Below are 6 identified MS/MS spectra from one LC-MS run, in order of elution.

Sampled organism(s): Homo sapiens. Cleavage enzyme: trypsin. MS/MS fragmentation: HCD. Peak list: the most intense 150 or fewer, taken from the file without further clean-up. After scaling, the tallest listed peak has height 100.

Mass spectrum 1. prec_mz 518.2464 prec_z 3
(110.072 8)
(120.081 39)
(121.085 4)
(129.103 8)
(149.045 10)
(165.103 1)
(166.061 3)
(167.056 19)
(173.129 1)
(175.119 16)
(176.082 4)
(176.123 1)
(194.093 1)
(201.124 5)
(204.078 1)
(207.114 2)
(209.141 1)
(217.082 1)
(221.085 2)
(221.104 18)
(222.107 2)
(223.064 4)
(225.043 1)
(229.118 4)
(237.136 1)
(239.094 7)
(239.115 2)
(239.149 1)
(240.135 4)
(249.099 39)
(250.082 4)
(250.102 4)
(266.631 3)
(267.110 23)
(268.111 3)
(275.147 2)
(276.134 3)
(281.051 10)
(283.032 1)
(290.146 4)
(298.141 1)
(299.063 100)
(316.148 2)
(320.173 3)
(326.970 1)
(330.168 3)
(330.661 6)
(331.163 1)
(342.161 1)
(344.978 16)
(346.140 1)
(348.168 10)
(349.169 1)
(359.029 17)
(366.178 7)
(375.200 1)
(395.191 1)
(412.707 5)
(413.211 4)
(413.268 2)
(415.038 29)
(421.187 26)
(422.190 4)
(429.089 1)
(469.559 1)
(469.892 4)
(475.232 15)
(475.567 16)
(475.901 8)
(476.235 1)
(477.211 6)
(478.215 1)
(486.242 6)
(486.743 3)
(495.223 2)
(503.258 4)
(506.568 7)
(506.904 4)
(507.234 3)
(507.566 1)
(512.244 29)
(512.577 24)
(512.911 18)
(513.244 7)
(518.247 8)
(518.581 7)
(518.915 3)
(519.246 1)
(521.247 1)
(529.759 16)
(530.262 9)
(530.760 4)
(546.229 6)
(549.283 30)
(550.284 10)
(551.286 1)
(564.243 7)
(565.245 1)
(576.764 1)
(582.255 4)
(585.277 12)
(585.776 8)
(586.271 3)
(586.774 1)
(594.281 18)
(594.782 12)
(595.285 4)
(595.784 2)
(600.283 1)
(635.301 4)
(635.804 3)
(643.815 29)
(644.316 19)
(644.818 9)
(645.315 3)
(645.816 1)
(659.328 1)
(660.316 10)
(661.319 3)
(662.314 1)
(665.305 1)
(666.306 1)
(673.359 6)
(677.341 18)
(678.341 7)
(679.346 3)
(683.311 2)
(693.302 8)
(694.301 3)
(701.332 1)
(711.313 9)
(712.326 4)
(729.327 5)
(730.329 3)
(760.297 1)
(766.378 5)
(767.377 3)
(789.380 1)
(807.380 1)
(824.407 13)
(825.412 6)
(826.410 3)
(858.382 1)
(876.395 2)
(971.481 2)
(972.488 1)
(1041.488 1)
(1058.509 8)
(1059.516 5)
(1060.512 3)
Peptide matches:
1. EHVESFFQKMDR (99%)
Bond coverage: 11 of 11
Protein: A-type potassium channel modulatory protein KCNIP2 (KCNIP2, Q9NS61)
Order not shown by the fragments: none
Peak annotations: 110.072 imm. H, 120.081 imm. F, 121.085 imm. F 13C, 175.119 y1, 176.123 y1 13C, 201.124 VE-28 internal, 209.141 HV-28 internal, 217.082 ES internal, 229.118 VE internal, 237.136 HV internal, 239.115 a2, 249.099 b2-18, 250.102 b2-18 13C, 266.631 y4-17^2+, 267.110 b2, 268.111 b2 13C, 275.147 y4^2+, 276.134 FQ internal, 290.146 y2, 330.168 y5-18^2+, 330.661 y5-17^2+, 331.163 y5-17^2+ 13C, 348.168 b3-18, 349.169 b3-18 13C, 366.178 b3, 412.707 y6^2+, 413.211 y6^2+ 13C, 421.187 y3, 422.190 y3 13C, 475.232 y11^3+, 475.567 y11^3+ 13C, 475.901 y11^3+ 13C2, 476.235 y11^3+ 13C3, 477.211 b4-18, 478.215 b4-18 13C, 486.242 y7^2+, 486.743 y7^2+ 13C, 495.223 b4, 512.244 precursor-18^3+, 512.577 precursor-18^3+ 13C, 512.911 precursor-18^3+ 13C2, 513.244 precursor-18^3+ 13C3, 518.247 precursor^3+, 518.581 precursor^3+ 13C, 518.915 precursor^3+ 13C2, 519.246 precursor^3+ 13C3, 521.247 y8-17^2+, 529.759 y8^2+, 530.262 y8^2+ 13C, 530.760 y8^2+ 13C2, 549.283 y4, 550.284 y4 13C, 551.286 y4 13C2, 564.243 b5-18, 565.245 b5-18 13C, 582.255 b5, 585.277 y9-18^2+, 585.776 y9-18^2+ 13C, 594.281 y9^2+, 594.782 y9^2+ 13C, 595.285 y9^2+ 13C2, 595.784 y9^2+ 13C3, 635.301 y10-17^2+, 635.804 y10-17^2+ 13C, 643.815 y10^2+, 644.316 y10^2+ 13C, 644.818 y10^2+ 13C2, 645.315 y10^2+ 13C3, 659.328 y5-18, 660.316 y5-17, 661.319 y5-17 13C, 677.341 y5, 678.341 y5 13C, 679.346 y5 13C2, 701.332 a6, 711.313 b6-18, 729.327 b6, 730.329 b6 13C, 807.380 y6-17, 824.407 y6, 825.412 y6 13C, 826.410 y6 13C2, 858.382 b7-18, 876.395 b7, 971.481 y7, 972.488 y7 13C, 1041.488 y8-17, 1058.509 y8, 1059.516 y8 13C, 1060.512 y8 13C2

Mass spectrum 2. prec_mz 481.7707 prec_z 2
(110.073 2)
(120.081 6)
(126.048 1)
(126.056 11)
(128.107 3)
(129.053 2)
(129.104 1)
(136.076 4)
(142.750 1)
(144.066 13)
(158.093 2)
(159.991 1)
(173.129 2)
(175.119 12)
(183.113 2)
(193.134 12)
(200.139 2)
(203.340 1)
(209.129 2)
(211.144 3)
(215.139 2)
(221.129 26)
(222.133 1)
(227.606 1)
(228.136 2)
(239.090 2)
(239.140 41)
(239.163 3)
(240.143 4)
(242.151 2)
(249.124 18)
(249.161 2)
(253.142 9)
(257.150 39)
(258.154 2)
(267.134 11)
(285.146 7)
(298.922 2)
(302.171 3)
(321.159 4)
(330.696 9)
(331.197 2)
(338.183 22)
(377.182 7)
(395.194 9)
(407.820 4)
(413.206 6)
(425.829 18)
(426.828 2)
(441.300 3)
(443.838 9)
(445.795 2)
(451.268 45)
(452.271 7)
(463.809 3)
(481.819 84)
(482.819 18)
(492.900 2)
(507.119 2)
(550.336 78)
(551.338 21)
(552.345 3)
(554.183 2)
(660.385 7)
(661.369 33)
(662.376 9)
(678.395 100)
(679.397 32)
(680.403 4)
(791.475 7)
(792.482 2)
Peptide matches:
1. [Acetyl]-ELQVLYR (99%)
Bond coverage: 6 of 6
Order not shown by the fragments: none
Peak annotations: 136.076 imm. Y, 144.066 a1, 158.093 y1-17, 175.119 y1, 200.139 QV-28 internal, 228.136 QV internal, 242.151 LQ internal, 257.150 a2, 258.154 a2 13C, 267.134 b2-18, 285.146 b2, 321.159 y2-17, 338.183 y2, 395.194 b3-18, 413.206 b3, 451.268 y3, 452.271 y3 13C, 550.336 y4, 551.338 y4 13C, 552.345 y4 13C2, 661.369 y5-17, 662.376 y5-17 13C, 678.395 y5, 679.397 y5 13C, 680.403 y5 13C2, 791.475 y6, 792.482 y6 13C

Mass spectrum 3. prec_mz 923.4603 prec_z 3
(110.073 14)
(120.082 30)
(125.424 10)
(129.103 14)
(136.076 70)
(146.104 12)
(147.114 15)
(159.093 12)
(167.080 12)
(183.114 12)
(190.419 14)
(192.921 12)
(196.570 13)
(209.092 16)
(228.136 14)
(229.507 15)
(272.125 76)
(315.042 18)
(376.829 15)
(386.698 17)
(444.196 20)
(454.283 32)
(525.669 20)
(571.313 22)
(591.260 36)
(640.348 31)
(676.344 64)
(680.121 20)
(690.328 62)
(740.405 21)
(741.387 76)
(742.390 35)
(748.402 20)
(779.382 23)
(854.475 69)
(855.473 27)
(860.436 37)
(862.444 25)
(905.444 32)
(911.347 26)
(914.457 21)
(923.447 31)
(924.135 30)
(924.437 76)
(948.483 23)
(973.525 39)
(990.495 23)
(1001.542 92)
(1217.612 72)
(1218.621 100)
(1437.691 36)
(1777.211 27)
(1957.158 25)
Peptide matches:
1. PSMQFVGLLATDAGYSEFLTGEGHLK (99%)
Bond coverage: 13 of 25
Protein: Protein zyg-11 homolog B (ZYG11B, Q9C0D3)
Order not shown by the fragments: P1-Q4, G7-L8, A10-A13, G14-Y15, S16-E17, G21-E22, G23-L25
Peak annotations: 110.073 imm. H, 120.082 imm. F, 129.103 y1-18, 136.076 imm. Y, 147.114 y1, 167.080 b2-18, 444.196 b4, 454.283 y4, 591.260 b5, 640.348 y6, 690.328 b6, 741.387 y7, 742.390 y7 13C, 854.475 y8, 855.473 y8 13C, 860.436 b8, 973.525 b9, 1001.542 y9, 1217.612 y11, 1218.621 y23-17^2+, 1437.691 y13

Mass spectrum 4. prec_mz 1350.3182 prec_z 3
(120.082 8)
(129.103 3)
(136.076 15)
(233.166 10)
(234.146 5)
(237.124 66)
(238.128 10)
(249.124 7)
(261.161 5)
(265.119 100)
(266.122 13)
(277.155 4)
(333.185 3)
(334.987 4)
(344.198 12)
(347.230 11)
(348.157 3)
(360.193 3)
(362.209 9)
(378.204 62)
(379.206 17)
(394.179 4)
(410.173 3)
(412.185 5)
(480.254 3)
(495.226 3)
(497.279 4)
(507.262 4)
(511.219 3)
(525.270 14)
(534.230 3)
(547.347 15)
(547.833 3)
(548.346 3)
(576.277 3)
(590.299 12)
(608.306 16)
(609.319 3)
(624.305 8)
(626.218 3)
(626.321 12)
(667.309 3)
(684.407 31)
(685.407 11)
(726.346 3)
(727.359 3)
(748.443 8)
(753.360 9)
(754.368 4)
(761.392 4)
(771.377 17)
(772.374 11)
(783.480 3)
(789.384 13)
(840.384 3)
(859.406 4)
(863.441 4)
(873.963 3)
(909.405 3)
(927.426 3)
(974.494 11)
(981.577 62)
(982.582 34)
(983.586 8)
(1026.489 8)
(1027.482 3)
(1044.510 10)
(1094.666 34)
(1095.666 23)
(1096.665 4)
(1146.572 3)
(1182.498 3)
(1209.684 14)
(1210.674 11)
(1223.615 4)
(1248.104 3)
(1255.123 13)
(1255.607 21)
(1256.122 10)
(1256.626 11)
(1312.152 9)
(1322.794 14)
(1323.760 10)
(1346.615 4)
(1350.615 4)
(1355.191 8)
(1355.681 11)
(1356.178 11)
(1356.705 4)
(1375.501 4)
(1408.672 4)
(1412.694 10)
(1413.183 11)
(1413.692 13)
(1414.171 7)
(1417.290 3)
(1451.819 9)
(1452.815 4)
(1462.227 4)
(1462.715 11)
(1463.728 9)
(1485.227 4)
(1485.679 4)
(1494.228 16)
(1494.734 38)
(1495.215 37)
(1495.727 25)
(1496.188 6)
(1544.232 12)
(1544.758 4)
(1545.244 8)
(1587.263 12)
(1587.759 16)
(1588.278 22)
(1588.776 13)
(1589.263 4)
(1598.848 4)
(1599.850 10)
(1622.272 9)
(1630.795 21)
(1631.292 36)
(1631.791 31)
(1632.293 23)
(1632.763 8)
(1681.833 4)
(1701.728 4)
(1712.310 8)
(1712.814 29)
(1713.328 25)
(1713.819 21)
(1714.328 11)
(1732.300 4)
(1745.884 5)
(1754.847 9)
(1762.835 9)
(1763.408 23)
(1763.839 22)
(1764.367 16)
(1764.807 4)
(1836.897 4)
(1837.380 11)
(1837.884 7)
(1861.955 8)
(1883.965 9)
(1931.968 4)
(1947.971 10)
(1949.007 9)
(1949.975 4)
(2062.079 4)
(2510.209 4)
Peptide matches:
1. TYLFTYSSVYDSISMETLSDM[Oxidation]FELDLPTVHSIISK (98%)
Bond coverage: 21 of 34
Order not shown by the fragments: T1-Y2, S8-V9, S12-I13, S14-L18, S19-F22, P27-T28, S31-I32, S34-K35
Peak annotations: 120.082 imm. F, 129.103 y1-18, 136.076 imm. Y, 233.166 LF-28 internal, 234.146 y2, 237.124 a2, 238.128 a2 13C, 249.124 FT internal, 261.161 LF internal, 265.119 b2, 266.122 b2 13C, 277.155 YL internal, 344.198 LFT-18 internal, 347.230 y3, 360.193 b3-18, 362.209 LFT internal, 378.204 b3, 379.206 b3 13C, 394.179 FTY-18 internal, 412.185 FTY internal, 497.279 a4, 507.262 b4-18, 525.270 b4, 547.347 y5, 547.833 y10^2+, 548.346 y5 13C, 608.306 b5-18, 626.321 b5, 684.407 y6, 685.407 y6 13C, 761.392 a6, 771.377 b6-18, 772.374 b6-18 13C, 783.480 y7, 789.384 b6, 974.494 y17^2+, 981.577 y9, 982.582 y9 13C, 983.586 y9 13C2, 1044.510 b9-18, 1094.666 y10, 1095.666 y10 13C, 1096.665 y10 13C2, 1209.684 y11, 1255.123 y22^2+, 1322.794 y12, 1355.191 y24^2+, 1355.681 y24^2+ 13C, 1356.178 y24^2+ 13C2, 1412.694 y25^2+, 1451.819 y13, 1452.815 y13 13C, 1462.227 y26-64^2+, 1485.227 y26-18^2+, 1485.679 y26-17^2+, 1494.228 y26^2+, 1494.734 y26^2+ 13C, 1587.263 y28^2+, 1587.759 y28^2+ 13C, 1622.272 y29-17^2+, 1630.795 y29^2+, 1631.292 y29^2+ 13C, 1631.791 y29^2+ 13C2, 1632.293 y29^2+ 13C3, 1712.310 y30^2+, 1712.814 y30^2+ 13C, 1713.328 y30^2+ 13C2, 1713.819 y30^2+ 13C3, 1762.835 y31^2+, 1947.971 y17

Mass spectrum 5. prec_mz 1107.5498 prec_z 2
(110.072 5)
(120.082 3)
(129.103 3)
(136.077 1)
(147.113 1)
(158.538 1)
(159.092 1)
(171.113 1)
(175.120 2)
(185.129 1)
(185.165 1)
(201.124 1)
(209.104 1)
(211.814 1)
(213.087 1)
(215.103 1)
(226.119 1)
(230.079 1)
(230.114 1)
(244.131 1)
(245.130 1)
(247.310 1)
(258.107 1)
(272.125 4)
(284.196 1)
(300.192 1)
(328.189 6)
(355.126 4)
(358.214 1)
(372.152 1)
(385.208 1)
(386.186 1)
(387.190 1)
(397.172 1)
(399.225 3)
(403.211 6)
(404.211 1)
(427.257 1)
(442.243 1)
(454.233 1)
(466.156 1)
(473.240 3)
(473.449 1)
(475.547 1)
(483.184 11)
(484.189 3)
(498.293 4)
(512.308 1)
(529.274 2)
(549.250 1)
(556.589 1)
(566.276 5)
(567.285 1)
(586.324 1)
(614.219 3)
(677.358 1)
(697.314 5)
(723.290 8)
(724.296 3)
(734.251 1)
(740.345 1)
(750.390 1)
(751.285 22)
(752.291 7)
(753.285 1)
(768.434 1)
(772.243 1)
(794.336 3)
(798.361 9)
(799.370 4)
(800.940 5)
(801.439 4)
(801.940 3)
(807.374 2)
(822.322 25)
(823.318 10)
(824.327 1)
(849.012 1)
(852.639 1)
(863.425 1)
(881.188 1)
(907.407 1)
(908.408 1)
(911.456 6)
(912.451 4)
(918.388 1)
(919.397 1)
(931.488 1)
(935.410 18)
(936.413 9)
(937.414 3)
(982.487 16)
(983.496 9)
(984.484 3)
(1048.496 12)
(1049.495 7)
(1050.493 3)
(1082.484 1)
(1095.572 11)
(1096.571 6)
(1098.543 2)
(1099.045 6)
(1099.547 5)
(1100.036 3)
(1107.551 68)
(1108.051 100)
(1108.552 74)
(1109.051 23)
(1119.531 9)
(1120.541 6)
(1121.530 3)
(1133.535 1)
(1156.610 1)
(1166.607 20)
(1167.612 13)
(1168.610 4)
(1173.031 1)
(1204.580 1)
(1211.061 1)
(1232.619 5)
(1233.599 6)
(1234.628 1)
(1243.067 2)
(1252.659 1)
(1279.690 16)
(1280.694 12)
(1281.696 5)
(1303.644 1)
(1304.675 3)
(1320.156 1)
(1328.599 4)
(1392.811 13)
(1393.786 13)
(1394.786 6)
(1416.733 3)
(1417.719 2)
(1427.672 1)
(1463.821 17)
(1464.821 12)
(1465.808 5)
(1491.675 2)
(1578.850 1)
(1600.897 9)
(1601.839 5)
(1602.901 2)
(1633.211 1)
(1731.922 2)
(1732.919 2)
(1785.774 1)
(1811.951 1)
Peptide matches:
1. [Gln->pyro-Glu]-QNEQMHALLAIALTMYPMR (99%)
Bond coverage: 15 of 18
Protein: Eukaryotic translation initiation factor 3 subunit L (EIF3L, Q9Y262)
Order not shown by the fragments: Q1-E3, P17-M18
Peak annotations: 110.072 imm. H, 136.077 imm. Y, 175.120 y1, 185.129 AL internal, 209.104 HA internal, 230.114 EQ-28 internal, 258.107 EQ internal, 355.126 b3, 372.152 NEQ internal, 386.186 y3-17, 387.190 y3-17 13C, 403.211 y3, 404.211 y3 13C, 466.156 b4-17, 483.184 b4, 484.189 b4 13C, 549.250 y4-17, 566.276 y4, 567.285 y4 13C, 614.219 b5, 697.314 y5, 723.290 a6, 724.296 a6 13C, 734.251 b6-17, 750.390 b14-18^2+, 751.285 b6, 752.291 b6 13C, 798.361 y6, 799.370 y6 13C, 800.940 y14^2+, 801.439 y14^2+ 13C, 801.940 y14^2+ 13C2, 822.322 b7, 823.318 b7 13C, 824.327 b7 13C2, 907.407 a8, 908.408 a8 13C, 911.456 y7, 918.388 b8-17, 919.397 b8-17 13C, 935.410 b8, 936.413 b8 13C, 937.414 b8 13C2, 982.487 y8, 983.496 y8 13C, 1048.496 b9, 1049.495 b9 13C, 1050.493 b9 13C2, 1095.572 y9, 1096.571 y9 13C, 1098.543 precursor-18^2+, 1099.045 precursor-17^2+, 1099.547 precursor-17^2+ 13C, 1107.551 precursor^2+, 1108.051 precursor^2+ 13C, 1108.552 precursor^2+ 13C2, 1109.051 precursor^2+ 13C3, 1119.531 b10, 1120.541 b10 13C, 1166.607 y10, 1167.612 y10 13C, 1168.610 y10 13C2, 1232.619 b11, 1279.690 y11, 1280.694 y11 13C, 1281.696 y11 13C2, 1303.644 b12, 1416.733 b13, 1463.821 y13, 1464.821 y13 13C, 1600.897 y14, 1731.922 y15, 1732.919 y15 13C

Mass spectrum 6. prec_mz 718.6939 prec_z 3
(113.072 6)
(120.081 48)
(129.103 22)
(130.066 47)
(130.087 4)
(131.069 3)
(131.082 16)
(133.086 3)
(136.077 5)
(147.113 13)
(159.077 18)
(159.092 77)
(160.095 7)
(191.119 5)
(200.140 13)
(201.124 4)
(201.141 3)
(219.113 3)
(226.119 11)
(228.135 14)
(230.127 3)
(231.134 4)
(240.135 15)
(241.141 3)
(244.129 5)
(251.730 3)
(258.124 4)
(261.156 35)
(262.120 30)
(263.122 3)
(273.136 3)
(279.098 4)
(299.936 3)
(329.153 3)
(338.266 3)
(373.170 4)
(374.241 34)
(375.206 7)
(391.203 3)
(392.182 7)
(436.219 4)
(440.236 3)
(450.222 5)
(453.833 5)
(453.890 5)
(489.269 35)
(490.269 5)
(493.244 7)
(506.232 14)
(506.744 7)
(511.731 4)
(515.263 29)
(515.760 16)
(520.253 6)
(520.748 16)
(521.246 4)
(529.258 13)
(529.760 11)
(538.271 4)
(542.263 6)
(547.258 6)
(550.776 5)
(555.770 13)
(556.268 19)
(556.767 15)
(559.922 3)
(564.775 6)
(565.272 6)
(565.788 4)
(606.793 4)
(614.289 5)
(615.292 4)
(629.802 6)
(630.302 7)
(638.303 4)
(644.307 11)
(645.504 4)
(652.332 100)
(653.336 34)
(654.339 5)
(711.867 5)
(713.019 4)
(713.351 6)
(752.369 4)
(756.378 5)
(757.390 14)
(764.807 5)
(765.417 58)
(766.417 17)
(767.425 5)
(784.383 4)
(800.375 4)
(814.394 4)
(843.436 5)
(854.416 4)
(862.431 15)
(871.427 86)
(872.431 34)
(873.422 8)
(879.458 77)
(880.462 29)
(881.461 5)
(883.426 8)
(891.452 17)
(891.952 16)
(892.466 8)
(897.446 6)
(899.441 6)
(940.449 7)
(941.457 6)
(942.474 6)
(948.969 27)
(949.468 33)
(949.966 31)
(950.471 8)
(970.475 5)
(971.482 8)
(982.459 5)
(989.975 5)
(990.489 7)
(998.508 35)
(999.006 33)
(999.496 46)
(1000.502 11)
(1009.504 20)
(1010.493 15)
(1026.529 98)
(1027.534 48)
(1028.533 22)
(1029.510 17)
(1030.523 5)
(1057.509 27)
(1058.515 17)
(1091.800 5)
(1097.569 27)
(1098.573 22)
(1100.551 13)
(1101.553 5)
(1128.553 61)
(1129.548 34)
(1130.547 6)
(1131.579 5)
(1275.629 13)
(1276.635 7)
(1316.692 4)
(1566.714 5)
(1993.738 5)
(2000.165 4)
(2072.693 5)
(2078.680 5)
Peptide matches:
1. GTVDDRLNWAFNLYDLNK (99%)
Bond coverage: 15 of 17
Protein: A-type potassium channel modulatory protein KCNIP2 (KCNIP2, Q9NS61)
Order not shown by the fragments: G1-T2, D5-R6
Peak annotations: 120.081 imm. F, 129.103 y1-18, 130.087 y1-17, 131.082 y2^2+, 136.077 imm. Y, 147.113 y1, 159.077 b2, 159.092 imm. W, 160.095 imm. W 13C, 191.119 AF-28 internal, 200.140 LN-28 internal, 201.124 TV internal, 201.141 LN-28 internal 13C, 219.113 AF internal, 228.135 LN internal, 240.135 b3-18, 241.141 b3-18 13C, 244.129 y2-17, 258.124 WA internal, 261.156 y2, 262.120 FN internal, 263.122 FN internal 13C, 279.098 YD internal, 373.170 b4, 374.241 y3, 375.206 FNL internal, 392.182 LYD internal, 436.219 b8^2+, 440.236 y7^2+, 489.269 y4, 490.269 y4 13C, 520.253 b9-18^2+, 520.748 b9-17^2+, 521.246 b9-17^2+ 13C, 529.258 b9^2+, 529.760 b9^2+ 13C, 538.271 FNLY internal, 555.770 b10-18^2+, 556.268 b10-17^2+, 556.767 b10-17^2+ 13C, 564.775 b10^2+, 629.802 b11-17^2+, 630.302 b11-17^2+ 13C, 638.303 b11^2+, 644.307 b6, 652.332 y5, 653.336 y5 13C, 654.339 y5 13C2, 713.019 precursor-17^3+, 713.351 precursor-17^3+ 13C, 757.390 b7, 765.417 y6, 766.417 y6 13C, 767.425 y6 13C2, 843.436 a8, 854.416 b8-17, 862.431 y7-17, 871.427 b8, 872.431 b8 13C, 879.458 y7, 880.462 y7 13C, 881.461 y7 13C2, 891.452 y14^2+, 891.952 y14^2+ 13C, 940.449 y15-17^2+, 948.969 y15^2+, 949.468 y15^2+ 13C, 949.966 y15^2+ 13C2, 950.471 y15^2+ 13C3, 989.975 y16-17^2+, 998.508 y16^2+, 999.006 y16^2+ 13C, 1009.504 y8-17, 1026.529 y8, 1027.534 y8 13C, 1028.533 y8 13C2, 1029.510 a9, 1057.509 b9, 1058.515 b9 13C, 1097.569 y9, 1098.573 y9 13C, 1100.551 a10, 1101.553 a10 13C, 1128.553 b10, 1129.548 b10 13C, 1130.547 b10 13C2, 1275.629 b11, 1276.635 b11 13C